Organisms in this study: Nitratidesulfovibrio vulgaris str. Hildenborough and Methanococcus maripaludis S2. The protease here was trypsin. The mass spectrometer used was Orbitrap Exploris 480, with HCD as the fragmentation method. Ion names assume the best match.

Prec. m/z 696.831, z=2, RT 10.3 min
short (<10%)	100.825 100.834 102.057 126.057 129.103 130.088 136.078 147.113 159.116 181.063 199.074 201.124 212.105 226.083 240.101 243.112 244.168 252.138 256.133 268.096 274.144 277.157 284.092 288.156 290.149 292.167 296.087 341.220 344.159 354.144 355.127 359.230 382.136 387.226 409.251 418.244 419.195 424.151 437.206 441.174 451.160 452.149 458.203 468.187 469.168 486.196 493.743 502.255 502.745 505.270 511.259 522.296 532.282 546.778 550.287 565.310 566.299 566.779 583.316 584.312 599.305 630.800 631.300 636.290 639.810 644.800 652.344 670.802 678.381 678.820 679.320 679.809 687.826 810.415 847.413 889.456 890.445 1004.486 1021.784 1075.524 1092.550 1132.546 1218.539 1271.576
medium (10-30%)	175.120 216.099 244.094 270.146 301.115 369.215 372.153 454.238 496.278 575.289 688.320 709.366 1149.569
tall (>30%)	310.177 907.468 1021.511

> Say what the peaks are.
102.057 [imm(E)], 175.120 [y1], 212.105 [int NP], 216.099 [a2], 226.083 [b2-H2O], 243.112 [int GAN], 244.094 [b2], 256.133 [int PTG], 284.092 [b3-NH3], 290.149 [y2], 301.115 [b3], 344.159 [a4], 354.144 [b4-H2O], 355.127 [b4-NH3], 372.153 [b4], 418.244 [y3], 454.238 [y8^2], 458.203 [a5], 468.187 [b5-H2O], 469.168 [b5-NH3], 486.196 [b5], 502.255 [y9-H2O^2], 502.745 [y9-NH3^2], 511.259 [y9^2], 546.778 [y10^2], 565.310 [y4], 566.779 [y11-NH3^2], 575.289 [y11^2], 630.800 [y12-H2O^2], 631.300 [y12-NH3^2], 639.810 [y12^2], 652.344 [y5], 687.826 [p-H2O^2], 688.320 [p-NH3^2], 709.366 [y6], 810.415 [y7], 889.456 [y8-H2O], 890.445 [y8-NH3], 907.468 [y8], 1004.486 [y9-NH3], 1021.511 [y9], 1075.524 [y10-NH3], 1092.550 [y10], 1132.546 [y11-NH3], 1149.569 [y11], 1218.539 [b12]

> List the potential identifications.
NEGANPTGSFKDR
Confidence: 99%

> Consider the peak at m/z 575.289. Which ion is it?
At m/z 575.289: y11^2, corresponding to the last 11 residues (GANPTGSFKDR), charge 2+.

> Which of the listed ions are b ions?
b2, b3, b4, b5 and b12.

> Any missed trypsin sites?
Total missed: 1 (after K11).

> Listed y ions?
y1, y2, y3, y4, y5, y6, y7, y8, y9, y10, y11 and y12.